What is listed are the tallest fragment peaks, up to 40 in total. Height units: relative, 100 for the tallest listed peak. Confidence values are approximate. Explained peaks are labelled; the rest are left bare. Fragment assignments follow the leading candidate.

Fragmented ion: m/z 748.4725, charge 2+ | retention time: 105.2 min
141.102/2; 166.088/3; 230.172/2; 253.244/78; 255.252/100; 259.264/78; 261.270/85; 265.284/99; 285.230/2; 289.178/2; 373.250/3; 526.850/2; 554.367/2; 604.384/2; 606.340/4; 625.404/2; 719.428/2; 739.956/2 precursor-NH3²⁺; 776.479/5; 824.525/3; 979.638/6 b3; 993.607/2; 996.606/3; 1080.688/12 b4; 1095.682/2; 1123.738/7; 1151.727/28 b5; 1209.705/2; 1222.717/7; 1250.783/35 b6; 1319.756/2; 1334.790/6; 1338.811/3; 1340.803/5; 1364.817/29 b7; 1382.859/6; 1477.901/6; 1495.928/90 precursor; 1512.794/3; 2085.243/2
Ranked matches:
* (tmtpro)-K(tmtpro)LETAVNL - confident
Molecular formula: C55[13C]14H120N12[15N]4O19 | Monoisotopic mass: 1494.9267 Da | Mass error: +2.5 ppm | Bond coverage: 5 of 7 | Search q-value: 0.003 | Stretches of unproven order: K1-E3

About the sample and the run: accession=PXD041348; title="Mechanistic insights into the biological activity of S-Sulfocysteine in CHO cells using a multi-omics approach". Sample organism: Cricetulus griseus. Recorded for this sample: run type: fraction series; strain: CHO-K1 GS; material: cells; extract: tryptic peptides, high pH reversed-phase fraction; fraction: fraction 3. Digestion: trypsin. Instrument: timsTOF Pro.